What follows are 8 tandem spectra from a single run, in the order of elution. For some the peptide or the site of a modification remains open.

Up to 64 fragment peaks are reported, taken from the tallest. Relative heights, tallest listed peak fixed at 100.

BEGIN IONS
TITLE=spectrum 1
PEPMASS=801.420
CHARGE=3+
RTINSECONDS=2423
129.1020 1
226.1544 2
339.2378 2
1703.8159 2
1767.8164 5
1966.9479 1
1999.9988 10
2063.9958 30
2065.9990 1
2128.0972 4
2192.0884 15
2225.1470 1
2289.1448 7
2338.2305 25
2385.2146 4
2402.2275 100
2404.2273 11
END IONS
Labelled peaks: 1767.8164 y_15; 1966.9479 y_17 +AK; 2063.9958 y_18 +P; 2192.0884 y_19 +K; 2289.1448 y_20 +P; 339.2378 b_3 +LPK; 1703.8159 y_15-CH4SO; 1999.9988 y_18-CH4SO; 2128.0972 y_19-CH4SO; 2225.1470 y_20-CH4SO; 2402.2275 precursor
Peptide call: LPKPAKPMSQMRMATPM[Oxidation]LMRA
Conf.: speculative, 25%
Could also be: LPKPAKPMSQMRM[Oxidation]ATPMLMRA (speculative, 20%); LPKPAKPMSQMRMATPMLM[Oxidation]RA (speculative, 15%); LPKPAKPMSQM[Oxidation]RMATPMLMRA (speculative, 15%)

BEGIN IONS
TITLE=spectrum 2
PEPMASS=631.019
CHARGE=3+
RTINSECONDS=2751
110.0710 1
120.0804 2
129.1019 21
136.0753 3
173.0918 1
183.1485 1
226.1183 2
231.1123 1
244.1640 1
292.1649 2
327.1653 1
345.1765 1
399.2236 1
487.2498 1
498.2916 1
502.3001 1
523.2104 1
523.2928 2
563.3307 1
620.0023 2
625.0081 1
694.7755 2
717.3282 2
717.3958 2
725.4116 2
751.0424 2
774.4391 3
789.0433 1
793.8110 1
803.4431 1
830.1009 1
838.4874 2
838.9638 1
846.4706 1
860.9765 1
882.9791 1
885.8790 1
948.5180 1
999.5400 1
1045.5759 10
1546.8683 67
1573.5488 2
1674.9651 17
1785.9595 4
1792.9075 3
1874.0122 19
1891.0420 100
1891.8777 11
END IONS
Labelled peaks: 563.3307 y_4; 948.5180 y_8; 1045.5759 y_9 +P; 523.2928 y_9++; 725.4116 y_12++ +IYK; 1546.8683 y_13 +P; 1674.9651 y_14 +K; 345.1765 b_3 +TDK; 173.0918 b_3++; 846.4706 b_7; 327.1653 b_3-H2O; 1891.0420 precursor; 502.3001 int KPIY; 120.0804 imm F; 136.0753 imm Y
Peptide call: TDKPIYKPGQTVQFRI
Conf.: good, 90%
Could also be: nothing close
Calculated monoisotopic mass: 1890.0363 Da
Residues the ladder does not order: T1-D2, I5-K7, G9-V12, Q13-I16

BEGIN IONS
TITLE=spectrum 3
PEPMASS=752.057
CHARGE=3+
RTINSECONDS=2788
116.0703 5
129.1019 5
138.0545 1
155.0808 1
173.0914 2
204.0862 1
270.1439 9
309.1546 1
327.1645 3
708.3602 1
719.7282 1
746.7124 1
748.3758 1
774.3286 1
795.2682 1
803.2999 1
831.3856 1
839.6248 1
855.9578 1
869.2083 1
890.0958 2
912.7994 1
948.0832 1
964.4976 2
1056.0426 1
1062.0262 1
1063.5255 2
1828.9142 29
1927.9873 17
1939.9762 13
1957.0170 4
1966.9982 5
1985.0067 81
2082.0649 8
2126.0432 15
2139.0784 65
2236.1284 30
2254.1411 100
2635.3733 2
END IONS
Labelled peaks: 116.0703 y_1 +P; 173.0914 y_2 +G; 270.1439 y_3 +P; 327.1645 y_4 +G; 1939.9762 y_17; 2126.0432 y_18 +W; 1063.5255 y_18++; 1828.9142 b_14; 1927.9873 b_15 +V; 964.4976 b_15++; 1985.0067 b_16 +G; 2082.0649 b_17 +P; 2139.0784 b_18 +G; 155.0808 y_2-H2O; 309.1546 y_4-H2O; 1966.9982 b_16-H2O; 1957.0170 a_16; 2254.1411 precursor
Peptide call: KWTEYRVWVRAHTDVGPGP
Conf.: good, 90%
Could also be: nothing close
Calculated monoisotopic mass: 2253.1443 Da
Residues the ladder does not order: T3-D14

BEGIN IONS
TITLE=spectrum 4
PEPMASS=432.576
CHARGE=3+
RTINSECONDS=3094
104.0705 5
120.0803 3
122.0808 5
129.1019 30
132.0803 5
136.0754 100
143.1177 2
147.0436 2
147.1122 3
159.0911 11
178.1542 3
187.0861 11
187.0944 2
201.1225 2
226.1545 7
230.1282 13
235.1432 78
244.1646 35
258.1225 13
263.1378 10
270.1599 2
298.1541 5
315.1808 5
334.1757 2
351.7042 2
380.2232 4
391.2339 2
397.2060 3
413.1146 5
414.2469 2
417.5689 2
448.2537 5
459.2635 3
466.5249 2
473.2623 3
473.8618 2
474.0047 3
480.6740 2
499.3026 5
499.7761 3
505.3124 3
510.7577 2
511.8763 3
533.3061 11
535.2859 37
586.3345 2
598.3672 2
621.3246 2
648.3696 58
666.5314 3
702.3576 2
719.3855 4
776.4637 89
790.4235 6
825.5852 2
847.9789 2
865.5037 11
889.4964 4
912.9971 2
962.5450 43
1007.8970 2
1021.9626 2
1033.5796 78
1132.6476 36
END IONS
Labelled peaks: 147.1122 y_1 +K; 244.1646 y_2 +P; 391.2339 y_3 +F; 448.2537 y_4 +G; 535.2859 y_5 +S; 648.3696 y_6 +I; 776.4637 y_7 +K; 962.5450 y_8 +W; 1033.5796 y_9 +A; 1132.6476 y_10 +V; 263.1378 b_2 +YV; 334.1757 b_3 +A; 129.1019 y_1-H2O; 226.1545 y_2-H2O; 380.2232 y_7-NH3++; 473.2623 y_8-NH3++; 235.1432 a_2; 201.1225 int IS; 230.1282 int AW-CO; 258.1225 int AW; 315.1808 int WK; 499.3026 int AWKI; 120.0803 imm F; 136.0754 imm Y; 159.0911 imm W
Peptide call: YVAWKISGFPK
Conf.: firm, 99%
Could also be: nothing close
Calculated monoisotopic mass: 1294.7074 Da
Residues the ladder does not order: none

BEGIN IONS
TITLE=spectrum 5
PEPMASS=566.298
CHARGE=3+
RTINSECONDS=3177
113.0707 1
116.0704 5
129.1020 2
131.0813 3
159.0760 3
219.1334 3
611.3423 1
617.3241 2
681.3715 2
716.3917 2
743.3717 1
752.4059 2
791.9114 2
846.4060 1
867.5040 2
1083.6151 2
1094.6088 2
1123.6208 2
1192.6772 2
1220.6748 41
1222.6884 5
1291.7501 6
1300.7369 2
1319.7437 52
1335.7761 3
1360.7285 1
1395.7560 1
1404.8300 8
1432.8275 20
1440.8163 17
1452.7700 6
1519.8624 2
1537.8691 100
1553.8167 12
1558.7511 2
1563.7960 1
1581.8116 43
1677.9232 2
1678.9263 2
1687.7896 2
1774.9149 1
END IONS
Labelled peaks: 116.0704 y_1 +P; 846.4060 y_8; 681.3715 b_5; 752.4059 b_6 +A; 1094.6088 b_9 +VSR; 1395.7560 b_12 +PGF; 1452.7700 b_13 +G; 1581.8116 b_14 +E; 1563.7960 b_14-H2O; 1553.8167 a_14
Peptide call: RYFLTAVSRPGFGEP
Conf.: good, 95%
Could also be: nothing close
Calculated monoisotopic mass: 1695.8733 Da
Residues the ladder does not order: R1-T5, S8-R9, P10-F12

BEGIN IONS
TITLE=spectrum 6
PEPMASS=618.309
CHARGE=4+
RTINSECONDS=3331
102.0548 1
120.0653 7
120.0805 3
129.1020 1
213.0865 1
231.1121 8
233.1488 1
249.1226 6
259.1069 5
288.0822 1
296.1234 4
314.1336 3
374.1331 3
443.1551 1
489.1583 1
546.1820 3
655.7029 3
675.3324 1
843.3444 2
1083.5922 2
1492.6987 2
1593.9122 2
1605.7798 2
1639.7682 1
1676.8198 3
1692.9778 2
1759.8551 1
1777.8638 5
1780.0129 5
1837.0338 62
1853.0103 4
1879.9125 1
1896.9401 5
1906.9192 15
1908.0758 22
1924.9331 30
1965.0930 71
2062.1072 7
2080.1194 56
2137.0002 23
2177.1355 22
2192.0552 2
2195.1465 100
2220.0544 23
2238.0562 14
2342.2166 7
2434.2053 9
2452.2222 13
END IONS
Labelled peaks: 120.0653 y_1 +T; 233.1488 y_2 +L; 843.3444 b_8; 1492.6987 b_14; 1605.7798 b_15 +I; 1676.8198 b_16 +A; 1777.8638 b_17 +T; 1924.9331 b_18 +F; 2137.0002 b_20 +PD; 2238.0562 b_21 +T; 102.0548 y_1-H2O; 675.3324 y_6-H2O; 1896.9401 y_18-H2O; 296.1234 b_3-NH3; 1759.8551 b_17-H2O; 1906.9192 b_18-H2O; 2220.0544 b_21-H2O; 288.0822 int DGD; 314.1336 int PDT; 120.0805 imm F
Peptide call: NPTKDGDDAHEAKLIATFPDTLT
Conf.: good, 90%
Could also be: nothing close
Calculated monoisotopic mass: 2469.2023 Da
Residues the ladder does not order: N1-D8, A9-L14, P19-D20
Likely co-fragmented peptide: EFDDGAGSVLRIQPLRVQRDEA, 4+, precursor 618.57. Ions: 1083.5922 y_9; 1593.9122 y_13; 1692.9778 y_14; 1780.0129 y_15; 1837.0338 y_16; 1908.0758 y_17; 1965.0930 y_18; 2080.1194 y_19; 2195.1465 y_20; 2342.2166 y_21

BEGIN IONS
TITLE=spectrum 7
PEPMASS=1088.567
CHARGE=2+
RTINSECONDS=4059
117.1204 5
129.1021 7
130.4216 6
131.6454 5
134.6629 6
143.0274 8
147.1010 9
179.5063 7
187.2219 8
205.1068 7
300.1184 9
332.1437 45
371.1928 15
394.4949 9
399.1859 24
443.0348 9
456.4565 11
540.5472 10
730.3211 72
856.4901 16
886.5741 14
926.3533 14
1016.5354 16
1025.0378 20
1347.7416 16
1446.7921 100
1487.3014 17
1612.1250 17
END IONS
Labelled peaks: 332.1437 y_3 +PSE; 730.3211 y_7; 856.4901 b_8; 1446.7921 b_13; 300.1184 int PSD; 399.1859 int VPSD
Peptide call: GIFPEKAITYQVVPSDVPSE
Conf.: tentative, 60%
Could also be: nothing close

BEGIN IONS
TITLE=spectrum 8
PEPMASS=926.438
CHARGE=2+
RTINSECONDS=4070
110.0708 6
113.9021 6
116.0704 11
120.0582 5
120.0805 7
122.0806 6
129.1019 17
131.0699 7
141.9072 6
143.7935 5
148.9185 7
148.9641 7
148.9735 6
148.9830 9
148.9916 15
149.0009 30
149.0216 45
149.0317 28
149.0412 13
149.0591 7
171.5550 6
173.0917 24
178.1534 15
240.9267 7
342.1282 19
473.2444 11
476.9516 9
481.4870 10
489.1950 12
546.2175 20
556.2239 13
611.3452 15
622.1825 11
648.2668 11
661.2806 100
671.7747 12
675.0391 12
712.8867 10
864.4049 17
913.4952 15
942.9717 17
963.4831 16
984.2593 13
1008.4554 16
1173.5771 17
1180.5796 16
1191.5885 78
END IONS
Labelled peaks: 116.0704 y_1 +P; 173.0917 y_2 +G; 661.2806 y_6; 864.4049 b_7; 963.4831 b_8 +V; 1191.5885 b_10 +EV; 546.2175 y_5-H2O; 1173.5771 b_10-H2O; 342.1282 int PED; 489.1950 int PEDF; 120.0805 imm F
Peptide call: DYSKLQEVEVPEDFGP
Conf.: good, 90%
Could also be: nothing close
Calculated monoisotopic mass: 1850.8574 Da
Residues the ladder does not order: D1-E7, E9-V10, P11-F14

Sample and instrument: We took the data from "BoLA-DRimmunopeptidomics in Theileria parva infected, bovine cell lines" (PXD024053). Taxonomy: Bos taurus. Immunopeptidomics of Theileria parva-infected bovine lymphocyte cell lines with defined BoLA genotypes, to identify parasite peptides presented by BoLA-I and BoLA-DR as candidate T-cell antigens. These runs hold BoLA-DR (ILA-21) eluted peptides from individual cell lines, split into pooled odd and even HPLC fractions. The peptides were not produced by a protease digestion step.